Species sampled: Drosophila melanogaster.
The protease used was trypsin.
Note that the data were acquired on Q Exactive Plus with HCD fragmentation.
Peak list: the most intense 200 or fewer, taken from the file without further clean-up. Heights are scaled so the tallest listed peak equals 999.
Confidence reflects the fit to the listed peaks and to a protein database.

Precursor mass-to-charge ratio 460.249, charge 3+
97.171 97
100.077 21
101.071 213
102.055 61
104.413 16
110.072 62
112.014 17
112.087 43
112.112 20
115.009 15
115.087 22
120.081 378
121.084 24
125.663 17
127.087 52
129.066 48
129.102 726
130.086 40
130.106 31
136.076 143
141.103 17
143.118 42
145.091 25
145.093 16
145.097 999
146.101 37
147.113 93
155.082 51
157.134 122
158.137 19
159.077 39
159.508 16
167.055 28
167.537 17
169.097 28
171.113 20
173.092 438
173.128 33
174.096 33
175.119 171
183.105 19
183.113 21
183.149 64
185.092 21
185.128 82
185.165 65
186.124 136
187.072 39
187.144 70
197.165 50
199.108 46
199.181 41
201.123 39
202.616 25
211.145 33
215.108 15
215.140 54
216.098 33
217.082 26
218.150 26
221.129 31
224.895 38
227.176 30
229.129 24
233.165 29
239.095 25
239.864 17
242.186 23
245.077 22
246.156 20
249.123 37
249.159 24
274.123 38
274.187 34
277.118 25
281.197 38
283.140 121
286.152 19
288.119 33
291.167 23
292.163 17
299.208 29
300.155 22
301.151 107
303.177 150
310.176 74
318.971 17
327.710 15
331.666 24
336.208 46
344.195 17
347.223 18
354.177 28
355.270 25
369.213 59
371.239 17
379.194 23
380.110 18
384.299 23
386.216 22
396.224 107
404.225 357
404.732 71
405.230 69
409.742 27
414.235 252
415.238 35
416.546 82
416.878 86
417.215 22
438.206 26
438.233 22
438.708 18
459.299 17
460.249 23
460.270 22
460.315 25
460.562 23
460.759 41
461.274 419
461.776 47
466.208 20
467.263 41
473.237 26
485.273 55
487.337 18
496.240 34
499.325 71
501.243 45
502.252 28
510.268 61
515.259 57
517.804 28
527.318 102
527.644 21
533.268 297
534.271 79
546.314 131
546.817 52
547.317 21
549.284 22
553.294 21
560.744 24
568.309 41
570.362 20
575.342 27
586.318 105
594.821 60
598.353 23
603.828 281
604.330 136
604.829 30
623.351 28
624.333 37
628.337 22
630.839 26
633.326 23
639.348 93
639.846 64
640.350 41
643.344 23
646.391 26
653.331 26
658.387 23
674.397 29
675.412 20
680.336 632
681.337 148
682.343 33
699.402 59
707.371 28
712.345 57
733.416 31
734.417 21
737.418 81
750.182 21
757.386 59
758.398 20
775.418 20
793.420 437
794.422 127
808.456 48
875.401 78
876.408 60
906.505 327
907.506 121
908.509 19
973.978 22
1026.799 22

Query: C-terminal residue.
The residue is arginine (R).

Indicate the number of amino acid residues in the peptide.
13 residues.

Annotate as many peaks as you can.
175.119  y1
246.156  y2
303.177  y3
404.225  y4
202.616  y4++
533.268  y5
680.336  y6
793.420  y7
906.505  y8
517.804  y9++
546.314  y10++
603.828  y11++
639.348  y12++
173.092  b2
288.119  b3
473.237  b5
586.318  b6
699.402  b7
229.129  y2-NH3
286.152  y3-NH3
386.216  y4-H2O
515.259  y5-H2O
331.666  y6-H2O++
775.418  y7-H2O
594.821  y11-H2O++
630.839  y12-NH3++
155.082  b2-H2O
568.309  b6-H2O
145.097  a2
460.249  precursor+++
101.071  int. GA-CO
129.066  int. GA
159.077  int. TG
186.124  int. GK
187.072  int. AD
199.181  int. LI-CO
227.176  int. LI
242.186  int. KL
249.123  int. FE-CO
277.118  int. FE
299.208  int. GKL
301.151  int. DGK
355.270  int. KLI
414.235  int. DGKL
102.055  immonium E
112.087  immonium R-NH3
120.081  immonium F
121.084  immonium F 13C
146.101  a2 13C
174.096  b2 13C
405.230  y4 13C
415.238  int. DGKL 13C
534.271  y5 13C
546.817  y10++ 13C
547.317  y10++ 13C2
604.330  y11++ 13C
604.829  y11++ 13C2
639.846  y12++ 13C
640.350  y12++ 13C2
681.337  y6 13C
682.343  y6 13C2
794.422  y7 13C
907.506  y8 13C
908.509  y8 13C2

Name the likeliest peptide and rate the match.
1. TADGKLIFETGAR 99%

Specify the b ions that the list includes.
b2, b3, b5, b6 and b7.